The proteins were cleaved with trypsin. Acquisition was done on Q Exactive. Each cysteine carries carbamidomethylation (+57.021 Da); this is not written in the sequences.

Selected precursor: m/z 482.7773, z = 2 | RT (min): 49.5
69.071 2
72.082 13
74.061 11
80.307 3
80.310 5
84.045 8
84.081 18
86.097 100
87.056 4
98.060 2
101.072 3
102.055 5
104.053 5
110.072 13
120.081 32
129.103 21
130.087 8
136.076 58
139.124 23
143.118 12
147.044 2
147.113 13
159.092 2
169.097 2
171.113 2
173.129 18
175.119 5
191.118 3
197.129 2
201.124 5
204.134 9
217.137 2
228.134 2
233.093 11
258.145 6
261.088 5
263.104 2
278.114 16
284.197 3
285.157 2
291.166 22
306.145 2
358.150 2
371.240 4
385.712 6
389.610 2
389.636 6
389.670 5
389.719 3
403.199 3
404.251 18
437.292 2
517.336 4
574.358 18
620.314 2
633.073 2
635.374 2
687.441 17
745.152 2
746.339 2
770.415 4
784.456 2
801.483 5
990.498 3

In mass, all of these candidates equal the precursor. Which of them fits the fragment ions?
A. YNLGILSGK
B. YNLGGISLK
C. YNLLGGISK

A, sequence YNLGILSGK.

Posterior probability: 99%
Peak annotations:
- 84.081: Imm-K-17
- 86.097: Imm-L/I
- 87.056: Imm-N
- 129.103: y1-18
- 130.087: y1-17
- 136.076: Imm-Y
- 143.118: internal-LG-28
- 147.113: y1
- 171.113: internal-LG
- 173.129: internal-LS-28
- 201.124: internal-LS
- 204.134: y2
- 228.134: internal-NL
- 258.145: internal-LSG
- 261.088: b2-17
- 278.114: b2
- 284.197: internal-LGI
- 285.157: internal-NLG
- 291.166: y3
- 404.251: y4
- 517.336: y5
- 574.358: y6
- 687.441: y7
- 784.456: y8-17
- 801.483: y8